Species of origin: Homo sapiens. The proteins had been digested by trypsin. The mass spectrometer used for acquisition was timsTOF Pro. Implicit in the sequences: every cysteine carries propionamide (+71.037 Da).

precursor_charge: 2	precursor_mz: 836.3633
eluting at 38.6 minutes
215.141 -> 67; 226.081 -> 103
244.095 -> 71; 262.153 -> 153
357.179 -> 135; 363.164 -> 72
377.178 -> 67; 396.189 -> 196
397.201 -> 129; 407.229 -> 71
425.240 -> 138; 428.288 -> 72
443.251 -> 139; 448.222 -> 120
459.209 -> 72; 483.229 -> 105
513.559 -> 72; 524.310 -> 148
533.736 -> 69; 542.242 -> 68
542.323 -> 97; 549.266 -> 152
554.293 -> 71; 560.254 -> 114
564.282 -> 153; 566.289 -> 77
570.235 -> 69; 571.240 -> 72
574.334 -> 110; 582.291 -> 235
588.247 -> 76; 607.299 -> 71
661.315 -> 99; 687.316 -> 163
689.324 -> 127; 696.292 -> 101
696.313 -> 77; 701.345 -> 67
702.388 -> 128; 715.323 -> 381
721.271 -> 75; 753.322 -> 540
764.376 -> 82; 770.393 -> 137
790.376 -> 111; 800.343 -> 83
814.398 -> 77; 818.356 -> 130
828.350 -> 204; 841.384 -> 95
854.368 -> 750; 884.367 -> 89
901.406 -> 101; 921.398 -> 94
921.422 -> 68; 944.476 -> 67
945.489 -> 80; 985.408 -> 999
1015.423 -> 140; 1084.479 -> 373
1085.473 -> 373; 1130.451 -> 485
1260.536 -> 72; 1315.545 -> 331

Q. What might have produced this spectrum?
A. ENIGCVMTGM(+15.99)TADSR, 0.99

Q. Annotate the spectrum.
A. 262.153 (y2); 377.178 (y3); 448.222 (y4); 549.266 (y5); 696.292 (y6); 753.322 (y7); 854.368 (y8); 985.408 (y9); 1084.479 (y10); 1315.545 (y12); 244.095 (b2); 357.179 (b3); 588.247 (b5); 687.316 (b6); 818.356 (b7); 689.324 (y7-CH4SO); 790.376 (y8-CH4SO); 533.736 (y10-H2O++); 226.081 (b2-H2O); 396.189 (b4-H2O); 570.235 (b5-H2O); 800.343 (b7-H2O); 901.406 (b8-H2O); 560.254 (a5)

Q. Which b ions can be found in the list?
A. b2, b3, b5, b6 and b7.